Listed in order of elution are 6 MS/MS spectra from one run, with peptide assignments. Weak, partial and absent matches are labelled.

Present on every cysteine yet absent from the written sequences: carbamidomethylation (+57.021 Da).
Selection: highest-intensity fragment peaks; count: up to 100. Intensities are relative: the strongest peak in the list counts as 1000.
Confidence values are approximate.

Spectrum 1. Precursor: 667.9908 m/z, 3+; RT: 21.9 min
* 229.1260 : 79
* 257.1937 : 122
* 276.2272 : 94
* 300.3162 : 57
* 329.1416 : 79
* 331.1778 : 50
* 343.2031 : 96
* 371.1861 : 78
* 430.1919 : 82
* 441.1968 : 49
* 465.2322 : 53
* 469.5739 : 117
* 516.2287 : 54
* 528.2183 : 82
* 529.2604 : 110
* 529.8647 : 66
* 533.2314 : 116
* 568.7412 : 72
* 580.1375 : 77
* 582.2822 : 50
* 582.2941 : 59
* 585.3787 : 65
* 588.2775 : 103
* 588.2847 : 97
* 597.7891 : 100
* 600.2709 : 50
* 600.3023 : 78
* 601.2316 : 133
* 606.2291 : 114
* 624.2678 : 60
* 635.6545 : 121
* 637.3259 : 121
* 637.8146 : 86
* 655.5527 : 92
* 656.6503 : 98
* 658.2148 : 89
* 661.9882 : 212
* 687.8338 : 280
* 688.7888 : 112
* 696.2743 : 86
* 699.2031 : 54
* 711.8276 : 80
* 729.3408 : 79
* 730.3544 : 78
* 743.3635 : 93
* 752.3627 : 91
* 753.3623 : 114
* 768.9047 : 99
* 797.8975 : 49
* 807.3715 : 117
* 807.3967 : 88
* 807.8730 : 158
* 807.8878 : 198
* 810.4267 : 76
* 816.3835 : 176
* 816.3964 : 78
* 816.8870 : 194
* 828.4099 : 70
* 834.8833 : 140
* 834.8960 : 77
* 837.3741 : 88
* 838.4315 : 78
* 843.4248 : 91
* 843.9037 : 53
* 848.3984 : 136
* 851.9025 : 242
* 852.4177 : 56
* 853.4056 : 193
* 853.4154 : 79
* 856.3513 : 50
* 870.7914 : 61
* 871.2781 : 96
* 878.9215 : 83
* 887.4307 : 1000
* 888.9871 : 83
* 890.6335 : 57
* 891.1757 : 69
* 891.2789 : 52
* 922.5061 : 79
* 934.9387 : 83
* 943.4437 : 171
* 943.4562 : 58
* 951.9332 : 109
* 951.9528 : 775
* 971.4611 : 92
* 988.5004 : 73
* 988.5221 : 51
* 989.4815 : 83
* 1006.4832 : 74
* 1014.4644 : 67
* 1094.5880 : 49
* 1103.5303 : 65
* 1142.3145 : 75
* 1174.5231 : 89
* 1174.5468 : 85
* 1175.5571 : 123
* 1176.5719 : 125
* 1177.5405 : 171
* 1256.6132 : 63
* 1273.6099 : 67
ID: VEAAQETVADY(ph)QQTIKK
P(correct): 98%
Not ruled out: -
Identified fragments:
371.1861,b4
430.1919,AQET internal
661.9882,prec-H2O^3
687.8338,y11^2
729.3408,b7
743.3635,y12-H2O^2
752.3627,y12^2
807.3715,y13-H2O^2
807.8730,y13-NH3^2
816.3835,y13^2
816.8870,y13^2 M+1
828.4099,b8
851.9025,y14^2
878.9215,y15-NH3^2
887.4307,y15^2
943.4437,y16-NH3^2
951.9528,y16^2
971.4611,y7-NH3
988.5004,y7
1014.4644,b10
1103.5303,y8
1174.5468,y9
1175.5571,y9 M+1
1256.6132,y10-NH3
1273.6099,y10

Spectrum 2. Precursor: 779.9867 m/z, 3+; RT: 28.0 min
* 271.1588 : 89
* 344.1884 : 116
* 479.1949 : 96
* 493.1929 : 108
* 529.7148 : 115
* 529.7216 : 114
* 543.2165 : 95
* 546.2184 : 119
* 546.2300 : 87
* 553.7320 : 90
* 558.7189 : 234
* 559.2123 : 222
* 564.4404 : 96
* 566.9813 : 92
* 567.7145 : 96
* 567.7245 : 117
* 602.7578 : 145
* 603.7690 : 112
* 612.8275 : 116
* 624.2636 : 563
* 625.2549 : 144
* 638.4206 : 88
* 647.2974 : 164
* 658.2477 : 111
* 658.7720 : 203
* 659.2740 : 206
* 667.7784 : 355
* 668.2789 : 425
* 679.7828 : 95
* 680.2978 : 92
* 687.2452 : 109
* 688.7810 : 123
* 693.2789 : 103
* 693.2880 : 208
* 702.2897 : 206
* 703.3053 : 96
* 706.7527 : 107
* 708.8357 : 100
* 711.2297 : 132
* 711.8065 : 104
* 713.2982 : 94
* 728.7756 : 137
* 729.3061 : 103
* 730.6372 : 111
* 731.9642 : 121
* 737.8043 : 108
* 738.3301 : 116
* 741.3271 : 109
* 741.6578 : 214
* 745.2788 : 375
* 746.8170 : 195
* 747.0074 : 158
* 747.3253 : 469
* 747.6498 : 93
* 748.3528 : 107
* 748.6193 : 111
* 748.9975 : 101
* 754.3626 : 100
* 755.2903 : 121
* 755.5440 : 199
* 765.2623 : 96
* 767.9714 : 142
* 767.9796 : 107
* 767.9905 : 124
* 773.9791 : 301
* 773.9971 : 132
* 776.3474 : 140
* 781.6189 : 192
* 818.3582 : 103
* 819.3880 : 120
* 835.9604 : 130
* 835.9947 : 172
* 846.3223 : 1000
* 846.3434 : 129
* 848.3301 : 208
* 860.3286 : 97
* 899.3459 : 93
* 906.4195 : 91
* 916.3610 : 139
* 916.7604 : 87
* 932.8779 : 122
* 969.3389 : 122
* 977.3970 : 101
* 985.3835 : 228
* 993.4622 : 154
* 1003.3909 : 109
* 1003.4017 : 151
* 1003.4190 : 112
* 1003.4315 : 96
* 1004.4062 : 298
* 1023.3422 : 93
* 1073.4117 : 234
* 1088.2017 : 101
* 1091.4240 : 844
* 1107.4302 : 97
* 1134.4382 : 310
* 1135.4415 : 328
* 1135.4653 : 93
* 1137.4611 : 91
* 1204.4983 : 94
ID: RDDIEDGDSMISSATSDTGS(ph)AK
P(correct): 75%
Not ruled out: RDDIEDGDSMISSATSDT(ph)GSAK - 25%
Identified fragments (first sequence):
344.1884,y4-H3PO4
493.1929,b9-H2O^2
543.2165,y5
546.2184,y11^2
558.7189,b10-H2O^2
559.2123,b10-NH3^2
567.7245,b10^2
602.7578,y12^2
624.2636,b11^2
647.2974,y7-H3PO4
658.2477,y6
658.7720,b12-H2O^2
659.2740,b12-NH3^2
667.7784,b12^2
668.2789,y13^2
702.2897,b13-H2O^2
711.8065,y14^2
737.8043,b14-H2O^2
745.2788,y7
746.8170,b14^2
747.3253,prec-H3PO4^3
748.3528,y8-H3PO4
773.9791,prec-H2O^3
819.3880,y9-H3PO4
846.3223,y8
899.3459,b8-NH3
906.4195,y10-H3PO4
916.3610,b8
977.3970,b19^2
985.3835,b9-H2O
993.4622,y11-H3PO4
1003.4017,b9
1004.4062,y10
1073.4117,y11-H2O
1091.4240,y11
1134.4382,b10
1135.4415,b10 M+1
1204.4983,y12

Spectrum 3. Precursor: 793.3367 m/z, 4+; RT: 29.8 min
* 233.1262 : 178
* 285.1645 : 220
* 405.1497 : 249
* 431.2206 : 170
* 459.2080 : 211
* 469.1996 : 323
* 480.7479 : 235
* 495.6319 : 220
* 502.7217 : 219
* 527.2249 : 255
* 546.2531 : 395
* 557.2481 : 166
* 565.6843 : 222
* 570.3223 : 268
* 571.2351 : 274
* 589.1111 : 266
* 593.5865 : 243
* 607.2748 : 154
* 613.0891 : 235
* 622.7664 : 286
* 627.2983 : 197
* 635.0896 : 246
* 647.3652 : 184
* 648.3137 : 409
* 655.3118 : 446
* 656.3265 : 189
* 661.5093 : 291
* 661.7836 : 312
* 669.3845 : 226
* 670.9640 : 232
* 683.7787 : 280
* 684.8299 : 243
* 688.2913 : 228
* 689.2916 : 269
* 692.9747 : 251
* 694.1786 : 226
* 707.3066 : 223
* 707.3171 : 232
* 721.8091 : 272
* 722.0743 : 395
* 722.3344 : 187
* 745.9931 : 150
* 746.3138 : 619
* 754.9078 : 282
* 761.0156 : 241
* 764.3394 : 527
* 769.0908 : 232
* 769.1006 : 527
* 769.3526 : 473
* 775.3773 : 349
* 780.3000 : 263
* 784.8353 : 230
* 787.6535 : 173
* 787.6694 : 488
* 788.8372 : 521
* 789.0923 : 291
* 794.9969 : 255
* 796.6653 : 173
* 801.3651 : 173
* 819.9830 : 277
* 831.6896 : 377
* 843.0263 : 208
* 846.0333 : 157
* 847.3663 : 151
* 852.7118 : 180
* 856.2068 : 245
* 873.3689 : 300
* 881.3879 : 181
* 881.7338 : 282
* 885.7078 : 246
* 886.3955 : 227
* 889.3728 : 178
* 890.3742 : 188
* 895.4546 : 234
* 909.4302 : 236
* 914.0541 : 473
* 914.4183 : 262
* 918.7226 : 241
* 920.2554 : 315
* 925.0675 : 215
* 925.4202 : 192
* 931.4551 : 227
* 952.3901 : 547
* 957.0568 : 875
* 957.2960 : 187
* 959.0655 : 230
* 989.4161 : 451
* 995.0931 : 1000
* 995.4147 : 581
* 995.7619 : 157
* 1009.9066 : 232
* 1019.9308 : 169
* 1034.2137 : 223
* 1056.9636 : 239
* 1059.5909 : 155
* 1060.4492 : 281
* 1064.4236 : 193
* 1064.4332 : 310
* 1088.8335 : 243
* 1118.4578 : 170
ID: STLESEKPGS(ph)PEAAETS(ph)PPSNIIDHCEK
P(correct): 55%
Not ruled out: STLESEKPGS(ph)PEAAET(ph)SPPSNIIDHCEK - 20%; STLES(ph)EKPGSPEAAETS(ph)PPSNIIDHCEK - 5%
Identified fragments (first sequence):
431.2206,b4
648.3137,b13-H3PO4^2
655.3118,y11^2
661.7836,b12^2
688.2913,b13-H2O^2
746.3138,y26^4
775.3773,b7
788.8372,prec-H2O^4
789.0923,prec-NH3^4
801.3651,y6
889.3728,y15^2
914.0541,y24^3
957.0568,y25^3
989.4161,y17^2

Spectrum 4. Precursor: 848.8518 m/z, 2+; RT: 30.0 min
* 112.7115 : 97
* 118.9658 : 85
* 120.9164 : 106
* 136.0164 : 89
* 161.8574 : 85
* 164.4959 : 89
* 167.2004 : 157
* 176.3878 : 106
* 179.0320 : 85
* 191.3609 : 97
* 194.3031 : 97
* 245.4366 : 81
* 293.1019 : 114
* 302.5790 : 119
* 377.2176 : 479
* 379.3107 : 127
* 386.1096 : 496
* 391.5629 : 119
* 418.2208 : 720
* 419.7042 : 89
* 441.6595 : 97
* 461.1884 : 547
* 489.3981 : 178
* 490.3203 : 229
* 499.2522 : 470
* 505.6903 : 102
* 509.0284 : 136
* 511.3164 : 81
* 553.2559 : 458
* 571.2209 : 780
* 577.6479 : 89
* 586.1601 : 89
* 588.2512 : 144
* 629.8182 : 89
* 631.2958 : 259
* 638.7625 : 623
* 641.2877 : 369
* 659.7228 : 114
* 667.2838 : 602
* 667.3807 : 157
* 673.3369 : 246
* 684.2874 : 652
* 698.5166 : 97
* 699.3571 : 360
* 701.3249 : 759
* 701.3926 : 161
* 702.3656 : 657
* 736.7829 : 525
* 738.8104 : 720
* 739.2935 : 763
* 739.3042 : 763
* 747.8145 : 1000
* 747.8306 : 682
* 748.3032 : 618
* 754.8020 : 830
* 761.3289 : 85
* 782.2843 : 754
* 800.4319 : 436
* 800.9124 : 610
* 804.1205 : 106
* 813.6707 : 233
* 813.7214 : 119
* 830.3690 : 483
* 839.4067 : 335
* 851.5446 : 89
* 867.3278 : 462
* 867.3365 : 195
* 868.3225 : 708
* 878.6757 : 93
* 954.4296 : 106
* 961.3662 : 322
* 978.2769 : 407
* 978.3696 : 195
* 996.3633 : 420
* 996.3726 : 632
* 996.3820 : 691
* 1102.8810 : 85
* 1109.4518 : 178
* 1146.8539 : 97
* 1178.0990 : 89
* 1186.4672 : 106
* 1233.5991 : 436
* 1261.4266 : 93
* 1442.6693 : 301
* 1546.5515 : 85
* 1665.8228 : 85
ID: AMQEQLENY(ph)DFTK
P(correct): 70%
Not ruled out: AMQEQLENYDFT(ph)K - 20%
Identified fragments (first sequence):
377.2176,y3-H2O
499.2522,QEQL internal
571.2209,b5-NH3
588.2512,b5
673.3369,a6
701.3249,b6
738.8104,y11-H2O^2
739.2935,y11-NH3^2
747.8145,y11^2
830.3690,b7
867.3278,y6
978.3696,y7-H2O
996.3726,y7
1109.4518,y8

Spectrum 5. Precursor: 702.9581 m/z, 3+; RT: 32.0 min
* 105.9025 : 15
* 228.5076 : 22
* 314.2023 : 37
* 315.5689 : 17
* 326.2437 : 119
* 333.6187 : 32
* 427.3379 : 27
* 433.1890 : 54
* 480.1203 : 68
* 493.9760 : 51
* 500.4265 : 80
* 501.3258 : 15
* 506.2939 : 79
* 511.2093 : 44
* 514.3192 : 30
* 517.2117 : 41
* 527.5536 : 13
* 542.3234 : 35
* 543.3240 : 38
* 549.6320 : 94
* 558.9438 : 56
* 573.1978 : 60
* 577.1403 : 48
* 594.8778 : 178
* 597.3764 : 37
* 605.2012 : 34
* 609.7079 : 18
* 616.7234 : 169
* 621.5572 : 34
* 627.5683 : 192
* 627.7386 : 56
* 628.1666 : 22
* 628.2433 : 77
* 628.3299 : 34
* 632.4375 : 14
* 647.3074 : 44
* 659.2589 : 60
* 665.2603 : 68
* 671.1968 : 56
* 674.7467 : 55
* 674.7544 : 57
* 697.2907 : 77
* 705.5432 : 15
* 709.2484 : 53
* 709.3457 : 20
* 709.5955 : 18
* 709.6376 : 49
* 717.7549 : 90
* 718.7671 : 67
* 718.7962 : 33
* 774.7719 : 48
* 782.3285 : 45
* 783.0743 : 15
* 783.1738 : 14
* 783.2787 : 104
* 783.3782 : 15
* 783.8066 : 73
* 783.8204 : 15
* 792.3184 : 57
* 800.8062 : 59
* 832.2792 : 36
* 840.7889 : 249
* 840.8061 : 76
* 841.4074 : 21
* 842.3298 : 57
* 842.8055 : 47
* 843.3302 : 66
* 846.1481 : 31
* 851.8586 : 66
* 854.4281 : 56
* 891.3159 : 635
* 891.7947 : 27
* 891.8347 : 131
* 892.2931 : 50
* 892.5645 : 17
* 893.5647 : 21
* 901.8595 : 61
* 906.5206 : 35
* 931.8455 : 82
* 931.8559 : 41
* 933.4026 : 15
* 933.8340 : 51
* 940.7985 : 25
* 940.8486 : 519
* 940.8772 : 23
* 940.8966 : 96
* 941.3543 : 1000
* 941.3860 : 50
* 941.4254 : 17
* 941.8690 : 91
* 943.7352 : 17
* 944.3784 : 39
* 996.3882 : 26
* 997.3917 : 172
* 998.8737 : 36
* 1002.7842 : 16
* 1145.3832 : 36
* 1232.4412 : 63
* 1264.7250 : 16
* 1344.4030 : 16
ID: LLVTDMSDAEQY(ph)RSY(ph)R
P(correct): 90%
Not ruled out: -
Identified fragments:
326.2437,b3
514.3192,a5
542.3234,b5
616.7234,y8^2
627.5683,y14^3
665.2603,y15^3
697.2907,prec-NH3^3
709.2484,y10-NH3^2
717.7549,y10^2
774.7719,y11-NH3^2
783.2787,y11^2
832.2792,y12-NH3^2
840.7889,y12^2
891.3159,y13^2
931.8455,y14-H2O^2
940.8486,y14^2
941.3543,y14^2 M+1
997.3917,y15^2
1232.4412,y8

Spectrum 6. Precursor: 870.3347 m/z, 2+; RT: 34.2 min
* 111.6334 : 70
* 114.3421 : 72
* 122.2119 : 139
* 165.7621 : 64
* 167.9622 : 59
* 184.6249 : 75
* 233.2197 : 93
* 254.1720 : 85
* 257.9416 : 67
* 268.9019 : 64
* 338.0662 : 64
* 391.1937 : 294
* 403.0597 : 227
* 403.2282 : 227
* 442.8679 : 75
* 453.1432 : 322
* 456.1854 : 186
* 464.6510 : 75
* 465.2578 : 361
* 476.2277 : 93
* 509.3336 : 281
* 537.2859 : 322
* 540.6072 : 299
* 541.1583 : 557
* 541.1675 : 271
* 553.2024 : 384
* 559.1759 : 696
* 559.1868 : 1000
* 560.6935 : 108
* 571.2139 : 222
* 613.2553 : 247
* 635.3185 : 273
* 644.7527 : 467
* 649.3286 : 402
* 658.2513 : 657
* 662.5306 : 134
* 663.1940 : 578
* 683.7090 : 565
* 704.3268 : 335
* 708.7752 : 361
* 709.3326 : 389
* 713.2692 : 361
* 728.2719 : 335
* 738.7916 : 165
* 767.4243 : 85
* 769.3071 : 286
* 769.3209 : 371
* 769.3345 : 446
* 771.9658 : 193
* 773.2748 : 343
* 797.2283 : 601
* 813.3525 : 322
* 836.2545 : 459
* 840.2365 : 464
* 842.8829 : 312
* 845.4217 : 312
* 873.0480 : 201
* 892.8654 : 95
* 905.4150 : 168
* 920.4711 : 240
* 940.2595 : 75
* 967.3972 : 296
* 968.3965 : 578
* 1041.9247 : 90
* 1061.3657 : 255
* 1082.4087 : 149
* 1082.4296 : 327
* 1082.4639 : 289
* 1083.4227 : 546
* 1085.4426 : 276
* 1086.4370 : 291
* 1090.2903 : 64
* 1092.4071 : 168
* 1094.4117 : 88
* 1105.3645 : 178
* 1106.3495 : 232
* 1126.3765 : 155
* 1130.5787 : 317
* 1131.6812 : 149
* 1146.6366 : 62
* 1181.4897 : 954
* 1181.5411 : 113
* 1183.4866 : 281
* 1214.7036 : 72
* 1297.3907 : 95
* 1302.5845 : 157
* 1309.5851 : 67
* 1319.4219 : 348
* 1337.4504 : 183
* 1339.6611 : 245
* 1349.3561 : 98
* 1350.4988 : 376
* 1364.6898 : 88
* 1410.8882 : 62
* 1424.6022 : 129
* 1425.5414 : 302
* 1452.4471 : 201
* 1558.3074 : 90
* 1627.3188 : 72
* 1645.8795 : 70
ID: DSLY(ph)VDGDCTMDIR
P(correct): 98%
Not ruled out: -
Identified fragments:
403.2282,y3
541.1675,b4-H2O
559.1759,b4
571.2139,LY(ph)VD internal
635.3185,y5
658.2513,b5
769.3071,y12^2
773.2748,b6
967.3972,y8
1082.4296,y9
1105.3645,b9
1181.4897,y10
1319.4219,b11-H2O
1337.4504,b11
1452.4471,b12

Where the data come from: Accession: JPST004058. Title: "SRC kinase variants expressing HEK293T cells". The sample material stems from Homo sapiens. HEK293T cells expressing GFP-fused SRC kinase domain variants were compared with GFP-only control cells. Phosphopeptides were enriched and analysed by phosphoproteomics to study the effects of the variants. Sample details: strain: HEK293T; material: cell lysate; extract: TiO2 phosphopeptide enrichment. Peptides were generated by digestion with trypsin.